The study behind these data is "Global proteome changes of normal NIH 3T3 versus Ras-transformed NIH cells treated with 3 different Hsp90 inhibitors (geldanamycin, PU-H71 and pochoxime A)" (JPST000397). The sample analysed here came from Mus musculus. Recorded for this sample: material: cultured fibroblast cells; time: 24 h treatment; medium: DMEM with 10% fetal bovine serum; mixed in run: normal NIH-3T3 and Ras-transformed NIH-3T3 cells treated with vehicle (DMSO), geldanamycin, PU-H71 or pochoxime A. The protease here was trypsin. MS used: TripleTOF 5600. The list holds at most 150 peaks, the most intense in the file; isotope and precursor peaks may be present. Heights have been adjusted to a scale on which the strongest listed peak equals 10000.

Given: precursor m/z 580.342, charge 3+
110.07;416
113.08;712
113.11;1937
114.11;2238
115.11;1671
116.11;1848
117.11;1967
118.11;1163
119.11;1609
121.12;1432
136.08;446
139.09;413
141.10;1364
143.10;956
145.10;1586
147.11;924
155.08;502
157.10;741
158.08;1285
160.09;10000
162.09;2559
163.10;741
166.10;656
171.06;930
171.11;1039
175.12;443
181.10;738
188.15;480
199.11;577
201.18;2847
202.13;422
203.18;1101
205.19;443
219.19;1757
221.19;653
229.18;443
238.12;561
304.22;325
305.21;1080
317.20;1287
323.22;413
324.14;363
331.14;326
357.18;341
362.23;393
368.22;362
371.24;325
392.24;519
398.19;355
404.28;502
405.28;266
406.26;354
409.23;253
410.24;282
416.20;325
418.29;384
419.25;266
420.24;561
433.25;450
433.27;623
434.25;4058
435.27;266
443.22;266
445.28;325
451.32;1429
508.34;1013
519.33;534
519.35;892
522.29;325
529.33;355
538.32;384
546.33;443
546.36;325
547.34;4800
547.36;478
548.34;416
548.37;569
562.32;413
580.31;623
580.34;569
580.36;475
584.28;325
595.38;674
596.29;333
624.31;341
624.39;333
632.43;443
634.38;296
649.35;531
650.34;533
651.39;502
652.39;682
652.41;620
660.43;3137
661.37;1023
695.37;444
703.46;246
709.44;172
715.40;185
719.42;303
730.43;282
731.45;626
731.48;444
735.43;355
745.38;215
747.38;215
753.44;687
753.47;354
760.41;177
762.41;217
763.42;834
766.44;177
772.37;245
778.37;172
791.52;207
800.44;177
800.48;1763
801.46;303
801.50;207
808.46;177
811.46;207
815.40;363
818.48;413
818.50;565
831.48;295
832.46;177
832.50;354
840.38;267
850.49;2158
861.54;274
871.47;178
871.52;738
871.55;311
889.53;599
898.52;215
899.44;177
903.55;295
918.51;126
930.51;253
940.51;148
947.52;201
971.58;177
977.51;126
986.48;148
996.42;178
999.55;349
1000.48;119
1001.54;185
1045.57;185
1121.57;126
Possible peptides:
#1 [iTRAQ8plex]-ELLASAPTGSGK[iTRAQ8plex], 99%
PTMs: an iTRAQ 8-plex tag on the N-terminus and an iTRAQ 8-plex tag on K12
Chemical formula: C62[13C]14H131N19[15N]2O24
Calculated monoisotopic mass: 1738.0086 Da
Matched intensity: 38%
Cleavages seen: 11 of 11
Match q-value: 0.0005
Protein match: Probable ATP-dependent RNA helicase DDX52 (Ddx52, Q8K301)
Protein's organism: Mus musculus
Order not fixed by the main ion series: none
Peak identities:
b2: 547.34
b1: 434.25
b3: 660.43
reporter ion: 114.11
y6: 850.49
reporter ion: 117.11
reporter ion: 113.11
reporter ion: 116.11
b5-H2O: 800.48
reporter ion: 115.11
reporter ion: 119.11
reporter ion: 121.12
y1: 451.32
reporter ion: 118.11
y2: 508.34
a2: 519.35
b6-H2O: 871.52
y5: 753.44
y4: 652.39
y3: 595.38
b4: 731.45
b6: 889.53
prec^3+: 580.34
b5: 818.50
a3: 632.43
b2 M+1: 548.34
y5-H2O^2+: 368.22
b2-H2O: 529.33
y5-H2O: 735.43
a1: 406.26
y4-H2O: 634.38
a4: 703.46